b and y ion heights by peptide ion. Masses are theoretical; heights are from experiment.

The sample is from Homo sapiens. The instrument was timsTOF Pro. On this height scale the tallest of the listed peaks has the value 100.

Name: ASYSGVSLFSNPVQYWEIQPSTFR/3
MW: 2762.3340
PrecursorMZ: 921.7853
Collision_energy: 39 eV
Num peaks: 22
409.172 14 b4
466.193 26 b5
565.262 24 b6
582.296 24 y9²⁺
607.320 100 y5
652.294 26 b7
663.828 36 y10²⁺
735.378 48 y6
765.378 24 b8
825.917 34 y13²⁺
848.462 57 y7
912.446 18 b9
926.455 30 y15²⁺
977.505 41 y8
999.989 19 y16²⁺
1113.521 18 b11
1163.584 19 y9
1309.642 29 b13
1326.648 3 y10
1437.701 3 b14
1454.706 19 y11
1600.764 18 b15

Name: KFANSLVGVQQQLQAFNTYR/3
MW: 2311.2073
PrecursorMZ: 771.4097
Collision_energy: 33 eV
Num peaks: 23
338.182 63 y2
350.674 47 y5²⁺
439.230 20 y3
450.222 65 y7²⁺
461.251 36 b4
553.273 73 y4
570.793 85 y9²⁺
634.823 46 y10²⁺
661.367 25 b6
700.341 90 y5
707.396 62 b13²⁺
760.435 53 b7
771.378 57 y6
776.897 100 y13²⁺
806.944 70 b15²⁺
817.457 33 b8
899.437 38 y7
916.525 28 b9
1012.521 31 y8
1044.584 45 b10
1140.580 34 y9
1172.642 46 b11
1300.701 5 b12

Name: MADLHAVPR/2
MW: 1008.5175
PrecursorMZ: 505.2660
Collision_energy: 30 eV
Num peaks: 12
203.085 53 b2
272.172 28 y2
318.112 63 b3
371.240 61 y3
431.196 59 b4
442.277 84 y4
568.255 43 b5
579.336 56 y5
639.292 42 b6
692.420 100 y6
807.447 17 y7
878.484 44 y8

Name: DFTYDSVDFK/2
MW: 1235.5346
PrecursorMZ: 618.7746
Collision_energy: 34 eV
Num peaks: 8
294.181 65 y2
364.150 72 b3
409.208 47 y3
508.277 40 y4
595.309 74 y5
710.336 66 y6
873.399 100 y7
974.447 71 y8